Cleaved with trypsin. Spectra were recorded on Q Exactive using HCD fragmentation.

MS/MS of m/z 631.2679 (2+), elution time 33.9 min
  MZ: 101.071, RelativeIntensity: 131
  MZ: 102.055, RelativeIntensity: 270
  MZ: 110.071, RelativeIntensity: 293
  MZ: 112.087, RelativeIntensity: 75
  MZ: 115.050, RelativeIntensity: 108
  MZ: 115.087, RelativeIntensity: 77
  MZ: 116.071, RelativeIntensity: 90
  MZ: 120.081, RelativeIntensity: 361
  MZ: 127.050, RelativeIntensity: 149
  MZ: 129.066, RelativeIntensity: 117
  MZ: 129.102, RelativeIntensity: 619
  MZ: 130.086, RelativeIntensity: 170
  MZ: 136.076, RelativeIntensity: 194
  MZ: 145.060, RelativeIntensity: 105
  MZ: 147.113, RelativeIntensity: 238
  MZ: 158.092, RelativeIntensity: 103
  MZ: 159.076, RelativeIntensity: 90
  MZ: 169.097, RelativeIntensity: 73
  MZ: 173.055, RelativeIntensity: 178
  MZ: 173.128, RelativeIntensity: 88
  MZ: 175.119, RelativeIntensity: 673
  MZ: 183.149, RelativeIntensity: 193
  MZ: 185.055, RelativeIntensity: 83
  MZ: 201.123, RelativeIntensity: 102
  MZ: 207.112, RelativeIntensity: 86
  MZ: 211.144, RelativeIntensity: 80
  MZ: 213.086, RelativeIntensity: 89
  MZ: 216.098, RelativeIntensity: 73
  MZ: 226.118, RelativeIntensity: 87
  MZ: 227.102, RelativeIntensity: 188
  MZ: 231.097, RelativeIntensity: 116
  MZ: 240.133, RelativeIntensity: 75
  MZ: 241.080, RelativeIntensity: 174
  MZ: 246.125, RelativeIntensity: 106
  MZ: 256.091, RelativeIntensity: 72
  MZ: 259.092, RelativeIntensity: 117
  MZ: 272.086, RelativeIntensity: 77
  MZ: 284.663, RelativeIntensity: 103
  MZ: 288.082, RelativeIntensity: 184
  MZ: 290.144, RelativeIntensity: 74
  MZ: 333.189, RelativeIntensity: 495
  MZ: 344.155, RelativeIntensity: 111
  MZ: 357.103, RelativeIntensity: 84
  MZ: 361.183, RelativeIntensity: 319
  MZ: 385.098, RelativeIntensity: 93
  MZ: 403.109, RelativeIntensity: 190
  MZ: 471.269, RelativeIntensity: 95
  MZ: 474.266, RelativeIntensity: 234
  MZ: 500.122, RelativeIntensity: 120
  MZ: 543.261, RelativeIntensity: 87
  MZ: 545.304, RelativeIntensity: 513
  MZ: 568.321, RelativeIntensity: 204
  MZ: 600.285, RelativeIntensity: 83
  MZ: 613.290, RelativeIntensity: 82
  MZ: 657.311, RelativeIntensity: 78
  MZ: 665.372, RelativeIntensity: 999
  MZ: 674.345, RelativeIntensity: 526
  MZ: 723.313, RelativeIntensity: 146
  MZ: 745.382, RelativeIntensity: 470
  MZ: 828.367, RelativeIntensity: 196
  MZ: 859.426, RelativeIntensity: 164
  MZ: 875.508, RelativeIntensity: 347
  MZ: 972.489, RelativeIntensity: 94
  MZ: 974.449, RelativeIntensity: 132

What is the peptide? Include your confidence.
N[Deamidated]GDDNAEAIADR
Conf.: 98%
Competing matches: -

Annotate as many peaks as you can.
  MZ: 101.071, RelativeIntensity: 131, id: unknown
  MZ: 102.055, RelativeIntensity: 270, id: Imm-E
  MZ: 110.071, RelativeIntensity: 293, id: unknown
  MZ: 112.087, RelativeIntensity: 75, id: Imm-R-17
  MZ: 115.050, RelativeIntensity: 108, id: unknown
  MZ: 115.087, RelativeIntensity: 77, id: unknown
  MZ: 116.071, RelativeIntensity: 90, id: unknown
  MZ: 120.081, RelativeIntensity: 361, id: unknown
  MZ: 127.050, RelativeIntensity: 149, id: unknown
  MZ: 129.066, RelativeIntensity: 117, id: unknown
  MZ: 129.102, RelativeIntensity: 619, id: unknown
  MZ: 130.086, RelativeIntensity: 170, id: unknown
  MZ: 136.076, RelativeIntensity: 194, id: unknown
  MZ: 145.060, RelativeIntensity: 105, id: a2
  MZ: 147.113, RelativeIntensity: 238, id: unknown
  MZ: 158.092, RelativeIntensity: 103, id: y1-17
  MZ: 159.076, RelativeIntensity: 90, id: unknown
  MZ: 169.097, RelativeIntensity: 73, id: unknown
  MZ: 173.055, RelativeIntensity: 178, id: b2
  MZ: 173.128, RelativeIntensity: 88, id: unknown
  MZ: 175.119, RelativeIntensity: 673, id: y1
  MZ: 183.149, RelativeIntensity: 193, id: unknown
  MZ: 185.055, RelativeIntensity: 83, id: unknown
  MZ: 201.123, RelativeIntensity: 102, id: unknown
  MZ: 207.112, RelativeIntensity: 86, id: unknown
  MZ: 211.144, RelativeIntensity: 80, id: unknown
  MZ: 213.086, RelativeIntensity: 89, id: unknown
  MZ: 216.098, RelativeIntensity: 73, id: unknown
  MZ: 226.118, RelativeIntensity: 87, id: unknown
  MZ: 227.102, RelativeIntensity: 188, id: unknown
  MZ: 231.097, RelativeIntensity: 116, id: unknown
  MZ: 240.133, RelativeIntensity: 75, id: unknown
  MZ: 241.080, RelativeIntensity: 174, id: unknown
  MZ: 246.125, RelativeIntensity: 106, id: unknown
  MZ: 256.091, RelativeIntensity: 72, id: unknown
  MZ: 259.092, RelativeIntensity: 117, id: unknown
  MZ: 272.086, RelativeIntensity: 77, id: unknown
  MZ: 284.663, RelativeIntensity: 103, id: unknown
  MZ: 288.082, RelativeIntensity: 184, id: b3
  MZ: 290.144, RelativeIntensity: 74, id: y2
  MZ: 333.189, RelativeIntensity: 495, id: unknown
  MZ: 344.155, RelativeIntensity: 111, id: y3-17
  MZ: 357.103, RelativeIntensity: 84, id: unknown
  MZ: 361.183, RelativeIntensity: 319, id: y3
  MZ: 385.098, RelativeIntensity: 93, id: b4-18
  MZ: 403.109, RelativeIntensity: 190, id: b4
  MZ: 471.269, RelativeIntensity: 95, id: unknown
  MZ: 474.266, RelativeIntensity: 234, id: y4
  MZ: 500.122, RelativeIntensity: 120, id: b5-17
  MZ: 543.261, RelativeIntensity: 87, id: unknown
  MZ: 545.304, RelativeIntensity: 513, id: y5
  MZ: 568.321, RelativeIntensity: 204, id: unknown
  MZ: 600.285, RelativeIntensity: 83, id: unknown
  MZ: 613.290, RelativeIntensity: 82, id: unknown
  MZ: 657.311, RelativeIntensity: 78, id: unknown
  MZ: 665.372, RelativeIntensity: 999, id: unknown
  MZ: 674.345, RelativeIntensity: 526, id: y6
  MZ: 723.313, RelativeIntensity: 146, id: unknown
  MZ: 745.382, RelativeIntensity: 470, id: y7
  MZ: 828.367, RelativeIntensity: 196, id: unknown
  MZ: 859.426, RelativeIntensity: 164, id: y8
  MZ: 875.508, RelativeIntensity: 347, id: unknown
  MZ: 972.489, RelativeIntensity: 94, id: unknown
  MZ: 974.449, RelativeIntensity: 132, id: y9

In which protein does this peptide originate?
Uncharacterized protein, isoform B (Dmel\CG9915, A8JV07), residues 66 to 77.

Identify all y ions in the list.
y1, y2, y3, y4, y5, y6, y7, y8 and y9.

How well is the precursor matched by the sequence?
Calculated m/z: 631.2682; error: -0.5 ppm.

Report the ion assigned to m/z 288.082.
Assignment for m/z 288.082: b3, i.e. the first 3 residues (NGD), charge 1+.